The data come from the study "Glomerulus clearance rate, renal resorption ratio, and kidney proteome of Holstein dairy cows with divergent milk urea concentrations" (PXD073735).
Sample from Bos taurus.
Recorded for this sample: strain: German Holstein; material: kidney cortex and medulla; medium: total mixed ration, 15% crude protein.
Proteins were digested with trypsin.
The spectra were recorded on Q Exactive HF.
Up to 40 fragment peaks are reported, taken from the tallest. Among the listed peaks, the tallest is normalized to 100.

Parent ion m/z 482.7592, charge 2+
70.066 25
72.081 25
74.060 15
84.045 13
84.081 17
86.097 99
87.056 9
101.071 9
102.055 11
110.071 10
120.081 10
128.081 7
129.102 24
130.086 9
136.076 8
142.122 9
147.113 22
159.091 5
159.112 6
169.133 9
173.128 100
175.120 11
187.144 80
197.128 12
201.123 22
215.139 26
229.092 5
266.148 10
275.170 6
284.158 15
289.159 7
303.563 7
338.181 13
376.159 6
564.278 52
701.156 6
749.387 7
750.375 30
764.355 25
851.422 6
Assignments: 175.120: y1 +R; 338.181: y2 +Y; 564.278: y4 +PE; 750.375: y6 +SV; 851.422: y7 +T; 215.139: b2 +LT; 197.128: b2-H2O; 284.158: b3-H2O; 187.144: a2; 70.066: immonium P; 72.081: immonium V; 74.060: immonium T; 84.045: immonium E-H2O; 86.097: immonium L/I; 102.055: immonium E; 136.076: immonium Y
Best hit: LTSVPEYR
Certainty: near certain, 99%
Modified residues: none
Elemental formula: C43H69N11O14
Backbone bonds with an ion: 5 of 7
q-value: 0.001
Protein: Forkhead box protein K1 (FOXK1, F1MP14)
Location: 452-459
Protein's organism: Bos taurus
Residues whose order the peaks leave open: S3-V4, P5-E6